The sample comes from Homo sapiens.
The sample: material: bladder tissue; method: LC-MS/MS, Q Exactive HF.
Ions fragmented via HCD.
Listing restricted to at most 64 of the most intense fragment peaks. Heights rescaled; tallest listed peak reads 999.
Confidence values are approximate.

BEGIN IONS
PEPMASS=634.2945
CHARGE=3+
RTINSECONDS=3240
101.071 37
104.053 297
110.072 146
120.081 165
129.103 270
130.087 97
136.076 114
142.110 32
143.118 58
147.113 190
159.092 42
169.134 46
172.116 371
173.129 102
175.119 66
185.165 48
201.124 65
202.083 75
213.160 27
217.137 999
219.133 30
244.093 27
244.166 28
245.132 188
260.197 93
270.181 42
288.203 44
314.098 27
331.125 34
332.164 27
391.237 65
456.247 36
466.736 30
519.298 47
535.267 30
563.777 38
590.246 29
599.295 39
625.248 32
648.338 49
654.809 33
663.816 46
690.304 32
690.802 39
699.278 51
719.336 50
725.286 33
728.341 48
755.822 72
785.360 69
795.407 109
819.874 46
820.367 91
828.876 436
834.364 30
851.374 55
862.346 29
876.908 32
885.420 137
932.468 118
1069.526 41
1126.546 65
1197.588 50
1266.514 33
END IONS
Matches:
* MLSNEEAGHHFEQMLK 99%
Modifications: none; Formula: C81H125N23O26S2; Cleavages seen: 15 of 15; Organism: Homo sapiens; Observed mass: 1899.862 Da; Order taken from the database: none
Marked peaks:
| m/z | ion |
|---|---|
| 147.113 | y1 |
| 260.197 | y2 |
| 391.237 | y3 |
| 519.298 | y4 |
| 648.338 | y5 |
| 795.407 | y6 |
| 932.468 | y7 |
| 466.736 | y7²⁺ |
| 1069.526 | y8 |
| 535.267 | y8²⁺ |
| 1126.546 | y9 |
| 563.777 | y9²⁺ |
| 1197.588 | y10 |
| 599.295 | y10²⁺ |
| 663.816 | y11²⁺ |
| 728.341 | y12²⁺ |
| 785.360 | y13²⁺ |
| 828.876 | y14²⁺ |
| 885.420 | y15²⁺ |
| 245.132 | b2 |
| 332.164 | b3 |
| 755.822 | b13²⁺ |
| 129.103 | y1-H2O |
| 130.087 | y1-NH3 |
| 654.809 | y11-H2O²⁺ |
| 719.336 | y12-H2O²⁺ |
| 819.874 | y14-H2O²⁺ |
| 820.367 | y14-NH3²⁺ |
| 876.908 | y15-NH3²⁺ |
| 217.137 | a2 |
| 173.129 | internal-LS-CO |
| 201.124 | internal-LS |
| 202.083 | internal-SN |
| 244.093 | internal-NE |
| 331.125 | internal-SNE |
| 101.071 | imm(Q) |
| 104.053 | imm(M) |
| 110.072 | imm(H) |
| 120.081 | imm(F) |